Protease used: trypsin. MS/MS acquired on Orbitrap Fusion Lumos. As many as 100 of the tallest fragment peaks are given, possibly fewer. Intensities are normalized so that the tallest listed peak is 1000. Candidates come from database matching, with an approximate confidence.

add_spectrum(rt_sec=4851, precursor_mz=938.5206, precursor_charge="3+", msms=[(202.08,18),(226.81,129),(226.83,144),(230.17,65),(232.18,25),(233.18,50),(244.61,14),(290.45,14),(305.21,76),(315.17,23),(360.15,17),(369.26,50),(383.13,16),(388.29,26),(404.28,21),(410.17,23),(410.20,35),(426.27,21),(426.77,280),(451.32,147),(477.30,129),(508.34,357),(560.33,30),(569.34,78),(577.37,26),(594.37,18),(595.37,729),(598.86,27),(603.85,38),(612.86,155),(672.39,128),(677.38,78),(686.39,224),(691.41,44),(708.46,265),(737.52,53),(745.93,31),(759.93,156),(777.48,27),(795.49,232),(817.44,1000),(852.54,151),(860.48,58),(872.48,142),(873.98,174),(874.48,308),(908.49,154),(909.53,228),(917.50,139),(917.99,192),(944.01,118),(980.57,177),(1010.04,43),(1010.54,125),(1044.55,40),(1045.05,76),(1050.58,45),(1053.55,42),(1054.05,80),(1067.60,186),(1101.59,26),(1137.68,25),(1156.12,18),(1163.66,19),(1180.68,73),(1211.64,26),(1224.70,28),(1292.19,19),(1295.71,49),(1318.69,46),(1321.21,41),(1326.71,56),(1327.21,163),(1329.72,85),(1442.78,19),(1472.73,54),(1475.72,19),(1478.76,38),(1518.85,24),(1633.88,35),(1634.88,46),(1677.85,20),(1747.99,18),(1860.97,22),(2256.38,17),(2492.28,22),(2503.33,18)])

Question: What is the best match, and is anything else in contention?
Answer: [TMTpro]-K[TMTpro]DTPSSFFDLSANSLSGK[TMTpro] [99%]

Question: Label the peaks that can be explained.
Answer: internal NS 202.08 | tag ion 305.21 | internal NSL 315.17 | internal SANS 360.15 | b1++ 369.26 | internal FFD 410.17 | b2++ 426.77 | y1 451.32 | b3++ 477.30 | y2 508.34 | b5-H2O++ 560.33 | b5++ 569.34 | y3-H2O 577.37 | y3 595.37 | b6-H2O++ 603.85 | b6++ 612.86 | b7-H2O++ 677.38 | b7++ 686.39 | y4 708.46 | b1 737.52 | b8++ 759.93 | y5-H2O 777.48 | y5 795.49 | b9++ 817.44 | b2 852.54 | b10++ 873.98 | b10++ isotope 874.48 | b11-H2O++ 908.49 | y6 909.53 | b11++ 917.50 | b11++ isotope 917.99 | b12-H2O++ 944.01 | y7 980.57 | b13++ 1010.04 | b14-H2O++ 1044.55 | b14-NH3++ 1045.05 | y8-NH3 1050.58 | b14++ 1053.55 | b14++ isotope 1054.05 | y8 1067.60 | b15-NH3++ 1101.59 | b5 1137.68 | y9-NH3 1163.66 | y9 1180.68 | b6 1224.70 | y10 1295.71 | y11 1442.78 | b8 1518.85 | b9 1633.88 | b9 isotope 1634.88 | y15 1860.97

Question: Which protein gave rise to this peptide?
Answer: Glutathione peroxidase (bsaA, Q6MLR0), residues 53 to 70.